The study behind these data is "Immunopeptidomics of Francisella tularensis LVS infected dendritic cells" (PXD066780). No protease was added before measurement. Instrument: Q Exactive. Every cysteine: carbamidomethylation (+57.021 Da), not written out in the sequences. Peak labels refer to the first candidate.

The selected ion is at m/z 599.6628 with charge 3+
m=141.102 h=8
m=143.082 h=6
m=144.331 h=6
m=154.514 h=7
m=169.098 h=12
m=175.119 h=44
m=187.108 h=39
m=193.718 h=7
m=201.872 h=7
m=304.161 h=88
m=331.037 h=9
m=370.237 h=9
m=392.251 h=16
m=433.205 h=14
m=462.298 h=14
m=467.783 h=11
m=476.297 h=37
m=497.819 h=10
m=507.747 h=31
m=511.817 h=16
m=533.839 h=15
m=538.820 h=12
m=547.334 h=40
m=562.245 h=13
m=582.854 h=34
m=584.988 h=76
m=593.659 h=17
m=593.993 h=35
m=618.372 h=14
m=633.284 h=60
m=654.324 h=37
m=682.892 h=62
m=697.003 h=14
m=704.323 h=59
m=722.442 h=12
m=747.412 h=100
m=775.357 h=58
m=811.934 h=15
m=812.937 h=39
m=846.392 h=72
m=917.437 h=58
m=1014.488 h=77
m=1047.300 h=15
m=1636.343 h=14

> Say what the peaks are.
141.102 int(PA-CO), 143.082 int(AA), 169.098 int(PA), 175.119 y1, 304.161 y2, 392.251 b7++, 433.205 y3, 467.783 b9-NH3++, 476.297 b9++, 507.747 y10++, 511.817 b10++, 538.820 b11-NH3++, 547.334 b11++, 562.245 y4, 582.854 b12++, 593.659 prec-H2O+++, 593.993 prec-NH3+++, 618.372 b13++, 633.284 y5, 682.892 b14++, 704.323 y6, 747.412 b15++, 775.357 y7, 811.934 b16++, 846.392 y8, 917.437 y9, 1014.488 y10

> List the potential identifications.
1. KRRAVATPAAAAAEEER (prob. 99%)

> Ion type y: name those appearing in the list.
y1, y2, y3, y4, y5, y6, y7, y8, y9 and y10.